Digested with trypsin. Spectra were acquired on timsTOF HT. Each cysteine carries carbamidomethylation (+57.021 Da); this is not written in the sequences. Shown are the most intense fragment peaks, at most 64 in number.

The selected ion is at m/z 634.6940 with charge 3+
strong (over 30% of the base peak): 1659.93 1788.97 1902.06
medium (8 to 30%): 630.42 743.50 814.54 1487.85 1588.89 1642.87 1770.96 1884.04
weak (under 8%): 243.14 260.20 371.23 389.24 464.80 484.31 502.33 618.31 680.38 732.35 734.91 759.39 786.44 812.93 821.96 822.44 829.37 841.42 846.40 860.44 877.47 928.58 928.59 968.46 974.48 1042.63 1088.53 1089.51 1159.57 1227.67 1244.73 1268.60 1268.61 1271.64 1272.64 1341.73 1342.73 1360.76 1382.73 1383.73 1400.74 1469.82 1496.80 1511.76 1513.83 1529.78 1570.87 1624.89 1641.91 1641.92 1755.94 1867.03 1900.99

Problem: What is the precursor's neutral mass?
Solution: The neutral mass is 1901.060 Da, from (m/z − 1.00728) × 3.

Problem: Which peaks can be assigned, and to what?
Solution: y2 +IK = 260.20, y3 +E = 389.24, y4 +I = 502.33, y5 +K = 630.42, y6 +L = 743.50, y7 +A = 814.54, y8 +N = 928.58, y8^2 = 464.80, y9 +N = 1042.63, y11 +TT = 1244.73, y12^2 +D = 680.38, y13 +K = 1487.85, y14 +T = 1588.89, y15 +A = 1659.93, y16 +E = 1788.97, b2 +IE = 243.14, b7 = 759.39, b8 +T = 860.44, b9 +N = 974.48, b10 +N = 1088.53, b11 +A = 1159.57, b12 +L = 1272.64, b13 +K = 1400.74, b14 +I = 1513.83, b15 +E = 1642.87, b16 +I = 1755.94, y3-18 = 371.23, y4-18 = 484.31, y12-18 = 1341.73, y12-17 = 1342.73, y13-18 = 1469.82, y14-18 = 1570.87, y14-17^2 = 786.44, y15-18 = 1641.91, y15-17^2 = 821.96, y16-18 = 1770.96, b13-18 = 1382.73, b13-17 = 1383.73, b14-17 = 1496.80, b15-18^2 = 812.93, precursor = 1902.06

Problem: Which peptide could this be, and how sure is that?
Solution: IEATKDTTNNALKIEIK
Match probability: 99%

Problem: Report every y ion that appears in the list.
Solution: y2, y3, y4, y5, y6, y7, y8, y9, y11, y12, y13, y14, y15 and y16.

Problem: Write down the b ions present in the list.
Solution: b2, b7, b8, b9, b10, b11, b12, b13, b14, b15 and b16.

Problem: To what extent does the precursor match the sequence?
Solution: The calculated m/z is 634.6896, so the error is +6.9 ppm.

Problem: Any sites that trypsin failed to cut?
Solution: 2 missed, following K5 and K13.